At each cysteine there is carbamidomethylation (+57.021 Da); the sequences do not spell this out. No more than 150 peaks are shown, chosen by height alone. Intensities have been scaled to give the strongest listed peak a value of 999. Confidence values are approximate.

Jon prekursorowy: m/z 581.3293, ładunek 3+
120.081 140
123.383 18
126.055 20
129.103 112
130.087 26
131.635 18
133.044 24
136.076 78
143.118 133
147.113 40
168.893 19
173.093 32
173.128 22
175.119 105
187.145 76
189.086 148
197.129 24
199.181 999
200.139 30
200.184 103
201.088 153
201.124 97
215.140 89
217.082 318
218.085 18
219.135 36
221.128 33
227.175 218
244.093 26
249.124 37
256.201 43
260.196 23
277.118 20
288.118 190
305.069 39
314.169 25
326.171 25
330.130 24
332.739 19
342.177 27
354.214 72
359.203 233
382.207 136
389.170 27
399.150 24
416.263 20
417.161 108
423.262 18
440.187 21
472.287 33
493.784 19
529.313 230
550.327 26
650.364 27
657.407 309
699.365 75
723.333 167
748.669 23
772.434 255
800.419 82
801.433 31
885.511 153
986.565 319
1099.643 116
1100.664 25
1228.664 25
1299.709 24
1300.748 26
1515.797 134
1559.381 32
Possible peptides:
1. LISEAELTLDKGLPSR (confident, 99%)
Modifications: none
Chemical formula: C76H132N20O26
Mass error: +2.2 ppm
Matched intensity: 73%
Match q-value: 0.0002
Measured neutral mass: 1740.966 Da
Residues the ladder does not order: S3-E4, A5-E6, P14-S15
Peak identities:
175.119,y1
359.203,y3
472.287,y4
529.313,y5
657.407,y6
772.434,y7
885.511,y8
986.565,y9
493.784,y9^2
1099.643,y10
550.327,y10^2
1299.709,y12
650.364,y12^2
1515.797,y14
227.175,b2
342.177,y3-17
199.181,a2
173.093,internal EA-28
173.128,internal IS-28
187.145,internal LT-28
189.086,internal SE-28
197.129,internal LT-18
201.088,internal EA
201.124,internal IS
215.140,internal LT
217.082,internal SE
288.118,internal SEA
314.169,internal AEL
330.130,internal EAE
417.161,internal SEAE
200.184,a2 M+1
218.085,internal SE M+1

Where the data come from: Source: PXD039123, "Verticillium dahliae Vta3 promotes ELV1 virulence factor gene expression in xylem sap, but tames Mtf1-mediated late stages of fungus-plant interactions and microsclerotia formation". Species: Verticillium dahliae JR2. Mycelium grown 5 days in potato dextrose medium; protein extraction, GFP-Trap agarose pull-down, chloroform-methanol extraction, trypsin digest with RapiGest, StageTip cleanup; nanoLC-MS/MS on Q Exactive HF (HCD), MaxQuant/Perseus label-free analysis. The sample: strain: JR2; material: mycelium; medium: potato dextrose medium; time: 5 days growth; extract: GFP-Trap pull-down eluate. Proteins were digested with trypsin. Instrument = Q Exactive HF. The software merged each recognised isotope cluster into one peak at charge 1.